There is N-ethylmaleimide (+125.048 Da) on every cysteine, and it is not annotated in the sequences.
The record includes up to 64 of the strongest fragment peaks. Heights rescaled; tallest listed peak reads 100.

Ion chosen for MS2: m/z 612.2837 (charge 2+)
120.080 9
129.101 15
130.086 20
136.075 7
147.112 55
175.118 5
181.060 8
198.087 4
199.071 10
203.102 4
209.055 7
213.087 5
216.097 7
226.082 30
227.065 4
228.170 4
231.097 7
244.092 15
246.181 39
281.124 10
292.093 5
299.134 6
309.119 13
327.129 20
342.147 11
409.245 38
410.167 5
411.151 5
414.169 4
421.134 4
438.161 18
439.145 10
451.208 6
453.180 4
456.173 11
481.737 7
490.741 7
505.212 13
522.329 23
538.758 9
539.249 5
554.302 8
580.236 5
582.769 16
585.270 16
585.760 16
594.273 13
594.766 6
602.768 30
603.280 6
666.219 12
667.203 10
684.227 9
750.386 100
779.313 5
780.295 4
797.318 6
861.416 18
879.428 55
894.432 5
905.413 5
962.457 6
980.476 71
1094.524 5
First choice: ENTECLYVK
Match confidence: near certain, 99%
Other candidates: none
PTMs: only the fixed ones | Elemental formula: C53H82N12O19S | Theoretical neutral mass: 1222.5540 Da | Mass error: -0.9 ppm | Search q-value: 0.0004
Annotated peaks:
y1-H2O	129.101
y1-NH3	130.086
immonium Y	136.075
y1	147.112
internal TE-CO	203.102
internal TE-H2O	213.087
a2	216.097
b2-H2O	226.082
b2-NH3	227.065
y2-H2O	228.170
internal TE	231.097
b2	244.092
y2	246.181
b3-H2O	327.129
internal CL	342.147
y3	409.245
b4-H2O	456.173
y7-H2O^2	481.737
y7^2	490.741
internal CLY	505.212
y4	522.329
y8-H2O^2	538.758
y8-NH3^2	539.249
precursor-H2O^2	603.280
b5-H2O	684.227
y5	750.386
b6-H2O	797.318
y6-H2O	861.416
y6	879.428
y7-H2O	962.457
y7	980.476
y8	1094.524

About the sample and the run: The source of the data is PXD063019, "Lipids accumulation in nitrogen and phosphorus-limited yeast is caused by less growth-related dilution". The study covers Yarrowia lipolytica and Rhodotorula toruloides. The sample: strain: IFO0880; material: cells; method: label-free data-dependent acquisition, Orbitrap Fusion Lumos. Digestion protease: trypsin. The experiment used HCD for fragmentation.